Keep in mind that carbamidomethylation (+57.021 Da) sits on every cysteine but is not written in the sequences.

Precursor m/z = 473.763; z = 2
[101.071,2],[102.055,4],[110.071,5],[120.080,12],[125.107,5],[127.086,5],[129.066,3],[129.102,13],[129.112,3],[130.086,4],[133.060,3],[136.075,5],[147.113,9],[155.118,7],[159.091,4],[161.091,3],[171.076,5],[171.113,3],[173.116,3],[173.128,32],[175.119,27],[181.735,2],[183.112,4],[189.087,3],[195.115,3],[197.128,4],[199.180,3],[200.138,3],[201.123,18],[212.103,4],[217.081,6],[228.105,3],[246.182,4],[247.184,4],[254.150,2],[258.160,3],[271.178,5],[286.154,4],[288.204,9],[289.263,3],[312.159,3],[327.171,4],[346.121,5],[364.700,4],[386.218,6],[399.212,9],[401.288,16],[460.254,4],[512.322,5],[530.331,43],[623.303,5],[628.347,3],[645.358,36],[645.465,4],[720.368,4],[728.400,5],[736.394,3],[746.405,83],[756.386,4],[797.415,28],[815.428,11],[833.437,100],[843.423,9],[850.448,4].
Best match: LSTDELIR
Certainty: very high, 99%
Molecular formula: C40H71N11O15
Matched intensity: 66%
Protein's organism: Saccharomyces cerevisiae
Residues the ladder does not order: none
Peak annotations: 175.119 (y(1)) | 288.204 (y(2)) | 401.288 (y(3)) | 530.331 (y(4)) | 645.358 (y(5)) | 746.405 (y(6)) | 833.437 (y(7)) | 201.123 (b(2)) | 271.178 (y(2)-NH3) | 512.322 (y(4)-H2O) | 728.400 (y(6)-H2O) | 364.700 (y(6)-H2O^2+) | 815.428 (y(7)-H2O) | 183.112 (b(2)-H2O) | 173.128 (a(2)) | 161.091 (int(ST-CO)) | 171.076 (int(ST-H2O)) | 189.087 (int(ST)) | 217.081 (int(TD)) | 102.055 (immonium E) | 129.112 (immonium R)

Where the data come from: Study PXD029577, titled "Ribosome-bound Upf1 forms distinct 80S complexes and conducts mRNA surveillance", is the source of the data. Sample organism: Saccharomyces cerevisiae. Enzyme: trypsin.